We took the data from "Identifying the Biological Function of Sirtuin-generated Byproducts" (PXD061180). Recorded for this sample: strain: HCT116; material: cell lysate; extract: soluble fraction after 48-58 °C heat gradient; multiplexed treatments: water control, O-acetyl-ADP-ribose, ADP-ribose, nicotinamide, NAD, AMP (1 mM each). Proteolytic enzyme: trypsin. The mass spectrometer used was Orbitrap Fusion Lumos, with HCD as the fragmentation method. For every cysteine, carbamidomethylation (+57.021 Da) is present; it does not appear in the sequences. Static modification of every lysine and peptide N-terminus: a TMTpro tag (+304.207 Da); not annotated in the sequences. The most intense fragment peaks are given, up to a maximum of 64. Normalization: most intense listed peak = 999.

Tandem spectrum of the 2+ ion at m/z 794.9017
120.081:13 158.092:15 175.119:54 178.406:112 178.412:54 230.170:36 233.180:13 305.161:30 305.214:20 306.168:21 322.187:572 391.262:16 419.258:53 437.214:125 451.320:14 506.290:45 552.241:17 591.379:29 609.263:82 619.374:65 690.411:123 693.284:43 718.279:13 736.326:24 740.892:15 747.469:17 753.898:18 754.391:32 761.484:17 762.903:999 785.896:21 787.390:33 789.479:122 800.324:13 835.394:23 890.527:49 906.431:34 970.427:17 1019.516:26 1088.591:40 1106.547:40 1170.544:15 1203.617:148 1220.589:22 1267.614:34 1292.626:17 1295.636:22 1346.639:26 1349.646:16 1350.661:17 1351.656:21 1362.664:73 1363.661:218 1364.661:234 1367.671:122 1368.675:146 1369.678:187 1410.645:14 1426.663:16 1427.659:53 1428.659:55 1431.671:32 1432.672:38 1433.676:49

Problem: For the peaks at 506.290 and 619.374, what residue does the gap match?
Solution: The interval measures 113.084 and matches leucine or isoleucine (L/I), residue mass 113.084.

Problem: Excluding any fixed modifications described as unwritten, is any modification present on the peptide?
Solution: Yes, oxidation on M7.

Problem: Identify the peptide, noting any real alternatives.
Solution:
1. NSLAVTM[Oxidation]DDFR	secure, 99%

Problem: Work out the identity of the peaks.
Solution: {"175.119": "y1", "322.187": "y2", "437.214": "y3", "552.241": "y4", "800.324": "y6", "970.427": "y8", "1170.544": "y10", "419.258": "b1", "506.290": "b2", "619.374": "b3", "690.411": "b4", "789.479": "b5", "890.527": "b6", "1267.614": "b9", "158.092": "y1-NH3", "305.161": "y2-NH3", "736.326": "y6-CH4SO", "835.394": "y7-CH4SO", "906.431": "y8-CH4SO", "1019.516": "y9-CH4SO", "1106.547": "y10-CH4SO", "1088.591": "b8-CH4SO", "1203.617": "b9-CH4SO", "391.262": "a1", "591.379": "a3", "761.484": "a5", "762.903": "prec-CH4SO²⁺", "785.896": "prec-H2O²⁺", "120.081": "imm F", "305.214": "intact tag"}

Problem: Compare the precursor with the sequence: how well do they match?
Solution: The m/z calculates to 794.9017, so the error is +0.1 ppm.

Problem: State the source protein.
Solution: Transitional endoplasmic reticulum ATPase (VCP, P55072), residues 443 to 453.

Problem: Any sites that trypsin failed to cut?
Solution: Missed sites: 0.